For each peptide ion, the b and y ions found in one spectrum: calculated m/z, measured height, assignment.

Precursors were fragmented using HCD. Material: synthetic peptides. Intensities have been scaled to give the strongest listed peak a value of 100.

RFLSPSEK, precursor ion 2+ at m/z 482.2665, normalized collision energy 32
1. 147.113 / 100 "y1"
2. 276.155 / 23 "y2"
3. 363.187 / 7 "y3"
4. 417.261 / 10 "b3"
5. 460.240 / 28 "y4"
6. 504.293 / 65 "b4"
7. 547.272 / 11 "y5"
8. 688.378 / 66 "b6"
9. 807.425 / 7 "y7"
10. 817.420 / 80 "b7"

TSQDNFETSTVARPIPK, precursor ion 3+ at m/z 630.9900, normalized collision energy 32
1. 147.113 / 10 "y1"
2. 189.087 / 36 "b2"
3. 244.166 / 100 "y2"
4. 341.224 / 2 "y6^2"
5. 390.758 / 3 "y7^2"
6. 432.173 / 6 "b4"
7. 441.282 / 7 "y8^2"
8. 454.302 / 10 "y4"
9. 484.798 / 14 "y9^2"
10. 535.322 / 41 "y10^2"
11. 546.215 / 3 "b5"
12. 599.843 / 44 "y11^2"
13. 610.404 / 13 "y5"
14. 673.377 / 31 "y12^2"
15. 681.441 / 40 "y6"
16. 693.284 / 3 "b6"
17. 730.399 / 30 "y13^2"
18. 780.509 / 24 "y7"
19. 787.912 / 60 "y14^2"
20. 822.326 / 1 "b7"
21. 851.942 / 28 "y15^2"
22. 881.557 / 25 "y8"
23. 895.458 / 10 "y16^2"
24. 968.589 / 37 "y9"
25. 1069.636 / 43 "y10"
26. 1198.679 / 23 "y11"
27. 1345.747 / 5 "y12"
28. 1574.817 / 2 "y14"

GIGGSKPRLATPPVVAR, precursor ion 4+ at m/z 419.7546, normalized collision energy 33
1. 171.113 / 24 "b2"
2. 175.119 / 53 "y1"
3. 228.134 / 3 "b3"
4. 246.156 / 20 "y2"
5. 271.176 / 4 "y5^2"
6. 319.703 / 8 "y6^2"
7. 345.224 / 76 "y3"
8. 444.293 / 32 "y4"
9. 469.283 / 29 "b10^2"
10. 519.806 / 100 "b11^2"
11. 541.346 / 55 "y5"
12. 568.333 / 9 "b12^2"
13. 588.864 / 9 "y11^2"
14. 597.336 / 3 "b7"
15. 616.859 / 4 "b13^2"
16. 638.398 / 6 "y6"

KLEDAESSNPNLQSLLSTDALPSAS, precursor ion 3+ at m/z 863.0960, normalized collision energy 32
1. 106.050 / 4 "y1"
2. 177.087 / 6 "y2"
3. 242.186 / 2 "b2"
4. 264.119 / 6 "y3"
5. 361.172 / 100 "y4"
6. 371.229 / 3 "b3"
7. 474.256 / 5 "y5"
8. 486.256 / 3 "b4"
9. 557.293 / 4 "b5"
10. 593.273 / 6 "b11^2"
11. 649.815 / 12 "b12^2"
12. 686.336 / 10 "b6"
13. 713.844 / 4 "b13^2"
14. 757.360 / 7 "b14^2"
15. 773.368 / 4 "b7"
16. 860.400 / 5 "b8"
17. 870.444 / 4 "b16^2"
18. 974.443 / 24 "b9"
19. 1057.516 / 2 "b20^2"
20. 1185.538 / 6 "b11"
21. 1298.622 / 6 "b12"
22. 1426.681 / 3 "b13"

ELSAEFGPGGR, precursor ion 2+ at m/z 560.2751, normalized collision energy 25
1. 175.119 / 1 "y1"
2. 222.122 / 1 "y5^2"
3. 232.140 / 4 "y2"
4. 243.134 / 35 "b2"
5. 289.162 / 3 "y3"
6. 295.656 / 1 "y6^2"
7. 330.166 / 8 "b3"
8. 360.177 / 3 "y7^2"
9. 386.215 / 32 "y4"
10. 395.696 / 3 "y8^2"
11. 401.203 / 4 "b4"
12. 439.212 / 12 "y9^2"
13. 443.236 / 97 "y5"
14. 495.754 / 3 "y10^2"
15. 530.246 / 7 "b5"
16. 590.305 / 100 "y6"
17. 677.314 / 3 "b6"
18. 719.347 / 45 "y7"
19. 734.336 / 1 "b7"
20. 790.384 / 23 "y8"
21. 877.416 / 72 "y9"
22. 888.410 / 1 "b9"
23. 990.500 / 1 "y10"

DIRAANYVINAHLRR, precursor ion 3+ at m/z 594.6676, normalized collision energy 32
1. 175.119 / 100 "y1"
2. 222.656 / 2 "y3^2"
3. 229.118 / 11 "b2"
4. 291.185 / 14 "y4^2"
5. 321.172 / 4 "b6^2"
6. 326.704 / 16 "y5^2"
7. 383.725 / 16 "y6^2"
8. 385.219 / 12 "b3"
9. 402.704 / 16 "b7^2"
10. 440.267 / 14 "y7^2"
11. 444.304 / 11 "y3"
12. 452.238 / 9 "b8^2"
13. 456.257 / 1 "b4"
14. 489.801 / 6 "y8^2"
15. 508.780 / 4 "b9^2"
16. 527.294 / 4 "b5"
17. 565.801 / 2 "b10^2"
18. 571.333 / 8 "y9^2"
19. 581.363 / 15 "y4"
20. 601.320 / 5 "b11^2"
21. 628.355 / 13 "y10^2"
22. 641.337 / 35 "b6"
23. 652.400 / 7 "y5"
24. 663.873 / 26 "y11^2"
25. 669.849 / 4 "b12^2"
26. 699.392 / 59 "y12^2"
27. 766.443 / 11 "y6"
28. 879.527 / 7 "y7"
29. 903.468 / 24 "b8"
30. 1016.552 / 7 "b9"
31. 1130.595 / 3 "b10"
32. 1201.632 / 5 "b11"

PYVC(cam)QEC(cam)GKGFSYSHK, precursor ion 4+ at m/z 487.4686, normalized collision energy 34
1. 147.113 / 41 "y1"
2. 261.123 / 100 "b2"
3. 284.172 / 29 "y2"
4. 311.153 / 4 "y5^2"
5. 360.192 / 54 "b3"
6. 371.204 / 42 "y3"
7. 477.246 / 7 "y8^2"
8. 505.756 / 14 "y9^2"
9. 520.222 / 27 "b4"
10. 534.267 / 24 "y4"
11. 585.772 / 38 "y10^2"
12. 590.250 / 5 "b10^2"
13. 621.299 / 30 "y5"
14. 650.293 / 12 "y11^2"
15. 777.324 / 4 "b6"
16. 794.338 / 6 "y13^2"
17. 825.389 / 40 "y7"
18. 994.376 / 4 "b8"
19. 1010.505 / 6 "y9"

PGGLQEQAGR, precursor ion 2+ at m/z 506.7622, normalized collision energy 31
1. 155.081 / 25 "b2"
2. 175.119 / 12 "y1"
3. 212.103 / 35 "b3"
4. 232.140 / 10 "y2"
5. 303.178 / 17 "y3"
6. 325.187 / 24 "b4"
7. 344.672 / 4 "y6^2"
8. 401.214 / 3 "y7^2"
9. 431.236 / 22 "y4"
10. 453.246 / 11 "b5"
11. 458.236 / 2 "y9^2"
12. 560.279 / 43 "y5"
13. 582.288 / 5 "b6"
14. 688.337 / 67 "y6"
15. 710.347 / 7 "b7"
16. 781.384 / 4 "b8"
17. 801.421 / 14 "y7"
18. 858.443 / 43 "y8"
19. 915.464 / 100 "y9"